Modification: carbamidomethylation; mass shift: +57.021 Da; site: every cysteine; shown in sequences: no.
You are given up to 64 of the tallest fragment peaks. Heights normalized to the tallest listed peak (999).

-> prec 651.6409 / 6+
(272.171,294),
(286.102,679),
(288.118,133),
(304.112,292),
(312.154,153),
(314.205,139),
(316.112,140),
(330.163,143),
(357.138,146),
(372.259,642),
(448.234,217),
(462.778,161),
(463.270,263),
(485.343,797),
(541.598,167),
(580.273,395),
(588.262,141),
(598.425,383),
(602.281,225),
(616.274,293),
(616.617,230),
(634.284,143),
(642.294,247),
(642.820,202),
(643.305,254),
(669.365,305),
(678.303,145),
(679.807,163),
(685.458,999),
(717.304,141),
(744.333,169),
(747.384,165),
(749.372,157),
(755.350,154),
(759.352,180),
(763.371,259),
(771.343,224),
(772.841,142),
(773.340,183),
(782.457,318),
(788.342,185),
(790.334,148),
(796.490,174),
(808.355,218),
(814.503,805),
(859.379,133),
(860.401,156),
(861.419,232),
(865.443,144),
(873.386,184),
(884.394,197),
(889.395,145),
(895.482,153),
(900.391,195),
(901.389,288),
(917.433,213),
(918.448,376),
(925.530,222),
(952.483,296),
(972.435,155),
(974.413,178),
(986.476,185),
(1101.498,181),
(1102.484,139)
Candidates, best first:
1. SSEAGEGADSKPKEETGEEADASKEQDEAQESIIKPK [uncertain]
Observed mass: 3903.802 Da
Fragment annotation: 372.26 y3; 485.34 y4; 598.43 y5; 685.46 y6; 814.50 y7; 272.17 y7^3; 865.44 y15^2; 304.11 b3; 796.49 y7-H2O; 925.53 y8-NH3; 462.78 y8-H2O^2; 463.27 y8-NH3^2; 749.37 y13-NH3^2; 286.10 b3-H2O; 357.14 b4-H2O; 678.30 b14-H2O^2; 288.12 internal SEA; 312.15 internal ESI-H2O; 314.21 internal SII; 316.11 internal GEE; 330.16 internal ESI

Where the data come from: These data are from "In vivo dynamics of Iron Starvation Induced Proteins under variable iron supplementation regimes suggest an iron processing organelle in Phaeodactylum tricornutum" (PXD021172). Source species: Phaeodactylum tricornutum. The sample: material: cells. Proteins were subjected to digestion with trypsin. The instrument used was Q Exactive Plus.